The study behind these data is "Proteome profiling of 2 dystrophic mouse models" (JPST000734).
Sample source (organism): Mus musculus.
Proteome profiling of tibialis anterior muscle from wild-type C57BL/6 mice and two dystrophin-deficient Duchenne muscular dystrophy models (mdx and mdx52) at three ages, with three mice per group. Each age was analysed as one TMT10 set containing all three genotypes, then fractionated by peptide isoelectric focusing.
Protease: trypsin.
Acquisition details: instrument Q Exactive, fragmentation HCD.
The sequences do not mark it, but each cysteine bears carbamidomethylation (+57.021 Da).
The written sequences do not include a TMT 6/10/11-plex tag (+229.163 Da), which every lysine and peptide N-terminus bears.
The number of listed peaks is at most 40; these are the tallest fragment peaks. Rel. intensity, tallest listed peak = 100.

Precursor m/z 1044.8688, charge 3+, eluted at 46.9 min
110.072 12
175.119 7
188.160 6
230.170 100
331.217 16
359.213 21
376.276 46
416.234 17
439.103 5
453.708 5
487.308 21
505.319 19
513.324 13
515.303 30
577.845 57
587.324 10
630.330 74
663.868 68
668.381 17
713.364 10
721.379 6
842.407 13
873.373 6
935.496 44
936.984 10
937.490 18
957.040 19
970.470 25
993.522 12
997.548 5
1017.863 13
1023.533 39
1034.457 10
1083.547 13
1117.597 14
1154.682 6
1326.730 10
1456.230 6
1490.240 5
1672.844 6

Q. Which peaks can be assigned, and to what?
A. 376.276 is y1, 505.319 is y2, 668.381 is y3, 513.324 is y4^2, 1154.682 is y5, 577.845 is y5^2, 1326.730 is y7, 663.868 is y7^2, 721.379 is y8^2, 1672.844 is y11, 936.984 is y13^2, 993.522 is y14^2, 359.213 is b1, 416.234 is b2, 515.303 is b3, 630.330 is b4, 1034.457 is b7, 713.364 is b5-CH4SO, 842.407 is b6-CH4SO, 970.470 is b7-CH4SO, 1083.547 is b8-CH4SO, 331.217 is a1, 487.308 is a3, 1023.533 is prec-CH4SO^3, 230.170 is cleaved tag, 937.490 is y13^2 13C

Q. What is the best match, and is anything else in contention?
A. EGVDM(ox)EQLLSLGSSDGDEKYEK
Estimated confidence: almost certain, 99%

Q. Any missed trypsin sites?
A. Yes, 1; the enzyme did not cut after K19.